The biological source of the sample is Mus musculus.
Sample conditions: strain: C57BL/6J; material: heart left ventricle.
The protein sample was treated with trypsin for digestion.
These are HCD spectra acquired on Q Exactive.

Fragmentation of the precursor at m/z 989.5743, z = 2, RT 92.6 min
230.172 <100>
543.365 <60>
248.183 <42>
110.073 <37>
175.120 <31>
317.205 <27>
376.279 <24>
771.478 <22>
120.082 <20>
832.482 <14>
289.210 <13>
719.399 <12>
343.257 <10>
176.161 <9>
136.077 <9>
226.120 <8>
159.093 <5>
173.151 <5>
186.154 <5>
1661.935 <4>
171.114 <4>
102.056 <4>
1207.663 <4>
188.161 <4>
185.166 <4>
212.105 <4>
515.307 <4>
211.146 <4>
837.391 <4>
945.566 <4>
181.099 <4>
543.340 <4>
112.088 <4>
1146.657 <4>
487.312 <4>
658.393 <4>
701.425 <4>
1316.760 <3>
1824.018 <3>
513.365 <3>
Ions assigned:
| m/z | ion |
|---|---|
| 175.12 | y1 |
| 543.37 | y5 |
| 658.39 | y6 |
| 771.48 | y7 |
| 1146.66 | y10 |
| 1316.76 | y12 |
| 1661.94 | y15 |
| 317.21 | b1 |
| 515.31 | b3 |
| 719.40 | b5 |
| 832.48 | b6 |
| 945.57 | b7 |
| 1207.66 | b9 |
| 289.21 | a1 |
| 487.31 | a3 |
| 171.11 | GL internal |
| 112.09 | imm(R-NH3) |
| 120.08 | imm(F) |
| 230.17 | intact tag |
Call: [TMT6plex]-SPTFGLLFDIDGVLVR [probable, 90%]
Chemical formula: C90[13C]4H149N20[15N]O25
Monoisotopic mass: 1977.1138 Da
Mass error: +10.2 ppm
Matched intensity: 63%
Bonds covered: 10 of 15
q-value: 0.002
Protein: Haloacid dehalogenase-like hydrolase domain-containing 5 (Hdhd5, Q91WM2)
Protein's organism: Mus musculus
Residues the ladder does not order: P2-T3, F8-D9, G12-V15